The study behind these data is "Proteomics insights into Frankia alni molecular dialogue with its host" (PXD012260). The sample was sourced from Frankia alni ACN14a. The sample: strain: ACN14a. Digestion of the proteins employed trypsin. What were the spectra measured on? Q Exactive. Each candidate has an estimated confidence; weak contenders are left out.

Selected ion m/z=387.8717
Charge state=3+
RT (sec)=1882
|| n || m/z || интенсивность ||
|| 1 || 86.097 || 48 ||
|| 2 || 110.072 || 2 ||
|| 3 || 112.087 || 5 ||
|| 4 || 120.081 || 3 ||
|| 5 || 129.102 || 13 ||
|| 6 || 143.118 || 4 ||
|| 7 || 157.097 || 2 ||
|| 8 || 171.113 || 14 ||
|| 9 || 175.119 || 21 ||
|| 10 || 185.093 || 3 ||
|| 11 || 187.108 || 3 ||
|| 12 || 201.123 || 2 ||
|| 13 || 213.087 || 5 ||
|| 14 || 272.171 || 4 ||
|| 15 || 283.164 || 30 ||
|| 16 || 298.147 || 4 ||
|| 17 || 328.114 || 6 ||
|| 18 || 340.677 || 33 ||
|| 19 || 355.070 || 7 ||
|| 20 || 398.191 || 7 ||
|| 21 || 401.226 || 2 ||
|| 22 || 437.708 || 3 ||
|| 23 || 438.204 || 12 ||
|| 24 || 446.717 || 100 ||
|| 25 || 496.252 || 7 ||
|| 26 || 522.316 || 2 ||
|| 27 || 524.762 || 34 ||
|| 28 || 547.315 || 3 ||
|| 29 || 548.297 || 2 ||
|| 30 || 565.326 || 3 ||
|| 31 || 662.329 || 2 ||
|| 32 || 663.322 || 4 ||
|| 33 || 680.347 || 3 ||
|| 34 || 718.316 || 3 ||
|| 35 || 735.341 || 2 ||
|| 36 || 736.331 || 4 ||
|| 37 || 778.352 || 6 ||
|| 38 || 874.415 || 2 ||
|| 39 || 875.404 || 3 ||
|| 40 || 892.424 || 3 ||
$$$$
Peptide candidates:
#1 LGVPDDFSRR (0.99)
PTMs: none
Formula: C50H80N16O16
Mass error: -0.5 ppm
Source protein: methylmalonyl-CoA mutase (mutA, Q0RFZ7)
Position in protein: 359-368
Precursor neutral mass: 1160.593 Da
Fragment assignments: 175.119 (y1); 565.326 (y4); 283.164 (y4(2+)); 680.347 (y5); 340.677 (y5(2+)); 398.191 (y6(2+)); 892.424 (y7); 446.717 (y7(2+)); 298.147 (y7(3+)); 496.252 (y8(2+)); 524.762 (y9(2+)); 171.113 (b2); 401.226 (y3-17); 547.315 (y4-18); 548.297 (y4-17); 663.322 (y5-17); 778.352 (y6-17); 874.415 (y7-18); 875.404 (y7-17); 437.708 (y7-18(2+)); 438.204 (y7-17(2+)); 143.118 (a2); 129.102 (internal GV-28); 157.097 (internal GV); 185.093 (internal PD-28); 213.087 (internal PD); 328.114 (internal PDD); 718.316 (internal PDDFSR); 86.097 (imm. L/I); 112.087 (imm. R-17); 120.081 (imm. F)